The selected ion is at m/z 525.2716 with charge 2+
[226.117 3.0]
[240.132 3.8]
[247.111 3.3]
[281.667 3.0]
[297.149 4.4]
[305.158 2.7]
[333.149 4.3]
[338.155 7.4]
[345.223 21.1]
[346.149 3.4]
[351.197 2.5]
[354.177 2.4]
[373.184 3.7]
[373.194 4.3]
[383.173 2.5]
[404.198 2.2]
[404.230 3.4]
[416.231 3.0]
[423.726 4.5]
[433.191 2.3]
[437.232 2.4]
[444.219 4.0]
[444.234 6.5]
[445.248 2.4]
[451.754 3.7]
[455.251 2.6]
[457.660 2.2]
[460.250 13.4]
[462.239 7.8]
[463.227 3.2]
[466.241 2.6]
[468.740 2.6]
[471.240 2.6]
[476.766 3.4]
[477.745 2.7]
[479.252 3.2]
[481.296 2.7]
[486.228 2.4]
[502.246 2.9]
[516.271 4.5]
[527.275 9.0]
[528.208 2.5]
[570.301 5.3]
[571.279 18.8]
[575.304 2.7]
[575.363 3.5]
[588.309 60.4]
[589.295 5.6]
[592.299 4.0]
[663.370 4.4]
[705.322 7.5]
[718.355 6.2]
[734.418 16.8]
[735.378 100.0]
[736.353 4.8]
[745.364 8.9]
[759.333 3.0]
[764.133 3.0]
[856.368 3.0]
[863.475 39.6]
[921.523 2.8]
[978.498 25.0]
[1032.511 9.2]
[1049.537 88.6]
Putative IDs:
1. ADKFQDLGR (confidence 0.99)
Modified residues: none; Formula: C45H72N14O15; Calculated monoisotopic mass: 1048.5302 Da; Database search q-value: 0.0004; Protein: Probable GTP-binding protein EngB (engB, B8H1E7); Peptide ends: one end was not made by the enzyme; Order taken from the database: L7-R9
Peak assignments:
[226.117 3.0] <?>
[240.132 3.8] <?>
[247.111 3.3] <?>
[281.667 3.0] <?>
[297.149 4.4] <?>
[305.158 2.7] <?>
[333.149 4.3] <?>
[338.155 7.4] <?>
[345.223 21.1] <y(3)>
[346.149 3.4] <?>
[351.197 2.5] <?>
[354.177 2.4] <?>
[373.184 3.7] <?>
[373.194 4.3] <?>
[383.173 2.5] <?>
[404.198 2.2] <?>
[404.230 3.4] <internal KFQ>
[416.231 3.0] <?>
[423.726 4.5] <y(7)-17(2+)>
[433.191 2.3] <?>
[437.232 2.4] <?>
[444.219 4.0] <b(4)-18>
[444.234 6.5] <?>
[445.248 2.4] <?>
[451.754 3.7] <?>
[455.251 2.6] <?>
[457.660 2.2] <?>
[460.250 13.4] <y(4)>
[462.239 7.8] <b(4)>
[463.227 3.2] <?>
[466.241 2.6] <?>
[468.740 2.6] <?>
[471.240 2.6] <?>
[476.766 3.4] <?>
[477.745 2.7] <?>
[479.252 3.2] <?>
[481.296 2.7] <?>
[486.228 2.4] <?>
[502.246 2.9] <?>
[516.271 4.5] <prec-18(2+)>
[527.275 9.0] <?>
[528.208 2.5] <?>
[570.301 5.3] <y(5)-18>
[571.279 18.8] <y(5)-17>
[575.304 2.7] <?>
[575.363 3.5] <?>
[588.309 60.4] <y(5)>
[589.295 5.6] <?>
[592.299 4.0] <?>
[663.370 4.4] <?>
[705.322 7.5] <b(6)>
[718.355 6.2] <y(6)-17>
[734.418 16.8] <?>
[735.378 100.0] <y(6)>
[736.353 4.8] <?>
[745.364 8.9] <?>
[759.333 3.0] <?>
[764.133 3.0] <?>
[856.368 3.0] <?>
[863.475 39.6] <y(7)>
[921.523 2.8] <?>
[978.498 25.0] <y(8)>
[1032.511 9.2] <?>
[1049.537 88.6] <prec>

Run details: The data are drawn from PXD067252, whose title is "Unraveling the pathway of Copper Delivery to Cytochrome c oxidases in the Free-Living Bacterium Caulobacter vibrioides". Origin (species): Caulobacter vibrioides NA1000. Sample conditions: strain: NA1000; material: whole cells. Digestion: trypsin. The instrument was timsTOF Pro.